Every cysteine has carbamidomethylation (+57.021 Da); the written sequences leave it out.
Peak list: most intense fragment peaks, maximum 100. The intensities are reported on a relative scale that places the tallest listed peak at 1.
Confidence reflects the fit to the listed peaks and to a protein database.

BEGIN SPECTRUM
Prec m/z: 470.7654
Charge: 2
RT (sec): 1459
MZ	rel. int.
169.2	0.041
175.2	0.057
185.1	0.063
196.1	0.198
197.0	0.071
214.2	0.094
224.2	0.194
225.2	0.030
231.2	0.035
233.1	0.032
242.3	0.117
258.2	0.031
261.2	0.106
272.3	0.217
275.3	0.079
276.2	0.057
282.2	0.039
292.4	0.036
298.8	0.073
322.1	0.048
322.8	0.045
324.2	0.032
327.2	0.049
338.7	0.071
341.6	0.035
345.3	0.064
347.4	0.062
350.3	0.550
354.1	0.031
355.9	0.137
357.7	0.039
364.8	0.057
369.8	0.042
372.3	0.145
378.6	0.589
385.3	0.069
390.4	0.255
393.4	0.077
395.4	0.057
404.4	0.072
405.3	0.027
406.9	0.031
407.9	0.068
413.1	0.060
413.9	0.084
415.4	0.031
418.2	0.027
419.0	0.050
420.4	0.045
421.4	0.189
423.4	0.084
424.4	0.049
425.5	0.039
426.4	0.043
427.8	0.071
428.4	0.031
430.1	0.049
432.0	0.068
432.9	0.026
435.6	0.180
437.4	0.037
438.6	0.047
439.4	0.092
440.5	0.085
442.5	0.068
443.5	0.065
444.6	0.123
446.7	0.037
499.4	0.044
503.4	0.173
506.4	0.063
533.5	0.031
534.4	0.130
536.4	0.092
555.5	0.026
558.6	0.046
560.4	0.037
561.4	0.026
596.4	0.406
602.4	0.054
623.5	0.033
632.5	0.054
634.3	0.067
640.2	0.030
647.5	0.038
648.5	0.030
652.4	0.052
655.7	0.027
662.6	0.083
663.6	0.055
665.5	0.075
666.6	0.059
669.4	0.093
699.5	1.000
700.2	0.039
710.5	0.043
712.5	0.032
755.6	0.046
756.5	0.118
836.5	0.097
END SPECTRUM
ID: QLPVIENK (prob. 99%)
Mods: none; Theoretical neutral mass: 939.5389 Da; Precursor error: -24.1 ppm; Bonds covered: 5 of 7; From protein: Plasminogen (PLG, P00747); Protein's organism: Homo sapiens; Neutral mass: 939.516 Da
Peaks accounted for: y6 699.5, y6++ 350.3, y3 390.4, b2-H2O 224.2, b4-NH3 421.4, y4 503.4, y3-H2O 372.3, b5-NH3 534.4, b2 242.3, y2 261.2, a2 214.2, b6-H2O 662.6, y5 602.4, b4-H2O 420.4

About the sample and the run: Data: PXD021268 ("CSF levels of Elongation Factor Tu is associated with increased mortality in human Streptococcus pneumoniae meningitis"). The sample was taken from Homo sapiens. Sample conditions: material: cerebrospinal fluid; clinical group: pneumococcal meningitis; time: hospital admission, before antibiotics. Protein digestion was performed with trypsin. Fragmentation by CID; spectra measured on LTQ Orbitrap. MS2 resolution: low (0.5 m/z tolerance).